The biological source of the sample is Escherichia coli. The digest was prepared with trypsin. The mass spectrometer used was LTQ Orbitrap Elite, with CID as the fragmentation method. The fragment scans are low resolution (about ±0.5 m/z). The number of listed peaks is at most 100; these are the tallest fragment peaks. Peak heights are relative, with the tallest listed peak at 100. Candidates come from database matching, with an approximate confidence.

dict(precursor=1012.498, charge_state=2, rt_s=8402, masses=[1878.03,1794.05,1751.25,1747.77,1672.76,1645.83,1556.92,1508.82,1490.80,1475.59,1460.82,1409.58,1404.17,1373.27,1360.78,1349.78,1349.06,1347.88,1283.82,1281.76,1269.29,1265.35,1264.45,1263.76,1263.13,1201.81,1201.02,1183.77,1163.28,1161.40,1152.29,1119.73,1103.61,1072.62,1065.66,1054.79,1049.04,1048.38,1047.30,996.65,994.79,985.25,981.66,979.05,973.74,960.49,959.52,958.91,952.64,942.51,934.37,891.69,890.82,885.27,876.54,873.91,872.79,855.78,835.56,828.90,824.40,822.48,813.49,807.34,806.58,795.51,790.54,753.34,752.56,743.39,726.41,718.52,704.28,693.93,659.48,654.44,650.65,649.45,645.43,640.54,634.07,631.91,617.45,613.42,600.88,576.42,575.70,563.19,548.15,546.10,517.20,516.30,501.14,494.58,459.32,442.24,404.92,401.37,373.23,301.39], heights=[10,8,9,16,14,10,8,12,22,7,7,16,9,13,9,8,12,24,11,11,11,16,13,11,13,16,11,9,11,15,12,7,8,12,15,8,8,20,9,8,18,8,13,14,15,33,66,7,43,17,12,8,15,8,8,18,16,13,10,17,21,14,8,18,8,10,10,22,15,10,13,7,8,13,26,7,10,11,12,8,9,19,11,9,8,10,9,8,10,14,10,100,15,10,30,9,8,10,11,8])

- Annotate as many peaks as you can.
  y5 (516.30); y9 (959.52); b8 (952.64); y9 iso1 (960.49); y4 (459.32); b6-H2O (659.48); y12 (1347.88); b13-H2O (1490.80); b7 (824.40); b12 (1409.58); b16-NH3 (1747.77); y8 (872.79); b9 (1065.66); y7-NH3 (726.41); y12 iso1 (1349.06); y10 (1072.62); b13 (1508.82); b8-H2O (934.37); b11 (1281.76); a6 (649.45); b17 (1878.03); y7 (743.39); y5 iso1 (517.20); y14^2 (795.51); y11-NH3 (1183.77); y11^2 (600.88); y13 (1460.82)

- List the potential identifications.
  MTDSELM(+15.99)QLSEQVGQALK 98%